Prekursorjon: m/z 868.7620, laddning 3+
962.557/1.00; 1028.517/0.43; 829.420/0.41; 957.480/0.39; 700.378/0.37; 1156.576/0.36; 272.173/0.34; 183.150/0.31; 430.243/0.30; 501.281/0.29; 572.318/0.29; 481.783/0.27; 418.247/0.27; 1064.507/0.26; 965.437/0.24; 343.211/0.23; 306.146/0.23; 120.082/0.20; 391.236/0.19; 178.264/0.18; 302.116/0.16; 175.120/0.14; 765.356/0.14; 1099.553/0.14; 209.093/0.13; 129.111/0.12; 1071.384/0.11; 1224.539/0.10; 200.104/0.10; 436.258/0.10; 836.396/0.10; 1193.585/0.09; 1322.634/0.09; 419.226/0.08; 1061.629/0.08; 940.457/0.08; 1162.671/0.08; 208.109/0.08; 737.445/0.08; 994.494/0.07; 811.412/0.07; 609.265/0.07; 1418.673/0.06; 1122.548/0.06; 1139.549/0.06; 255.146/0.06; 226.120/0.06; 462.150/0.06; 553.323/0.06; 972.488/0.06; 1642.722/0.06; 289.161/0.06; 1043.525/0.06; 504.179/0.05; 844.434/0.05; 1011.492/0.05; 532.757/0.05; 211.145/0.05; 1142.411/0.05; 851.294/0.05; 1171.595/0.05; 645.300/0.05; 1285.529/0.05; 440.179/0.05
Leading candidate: [-17.0265]-QREPDGVAEVC[+57.0215]M[+15.9949]ATVPQALHAAVR, probability 99%
Monoisotopic mass: 2603.2584 Da
Precursor mass error: +2.2 ppm
Explained intensity: 27%
Backbone bonds with an ion: 12 of 23
Source protein: Cytochrome P450 monooxygenase protein (RHE_PD00251, Q8KLD8)
Protein positions: 457-480
Protein's organism: Rhizobium etli
Measured neutral mass: 2603.264 Da
Order not shown by the fragments: Q1-D5, G6-V7, M12-A13, P16-Q17, A18-L19, H20-V23
Labelled peaks: 175.120 [y1], 481.783 [y9²⁺], 532.757 [b10²⁺], 553.323 [y5], 609.265 [b5], 737.445 [y7], 765.356 [b7], 836.396 [b8], 962.557 [y9], 965.437 [b9], 1061.629 [y10], 1064.507 [b10], 1162.671 [y11], 1224.539 [b11], 1642.722 [b15]
Likely co-fragmented peptide: QPPLPSGM[+15.9949]DTM[+15.9949]DFGAAQEQAASAPR (3+), giving 226.120 [b2], 272.173 [y2], 343.211 [y3], 430.243 [y4], 436.258 [b4], 501.281 [y5], 572.318 [y6], 700.378 [y7], 829.420 [y8], 957.480 [y9], 1028.517 [y10], 1099.553 [y11], 1156.576 [y12], 1418.673 [y14]

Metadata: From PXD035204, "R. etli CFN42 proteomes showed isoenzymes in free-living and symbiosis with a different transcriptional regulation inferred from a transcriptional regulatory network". This one is from Rhizobium etli CFN 42. Sample conditions: strain: CFN42; material: bacteroids from root nodules; setting: symbiosis with Phaseolus vulgaris; time: 18 days post-inoculation. The proteins were cleaved with trypsin. Fragment spectra were generated by HCD and measured on LTQ.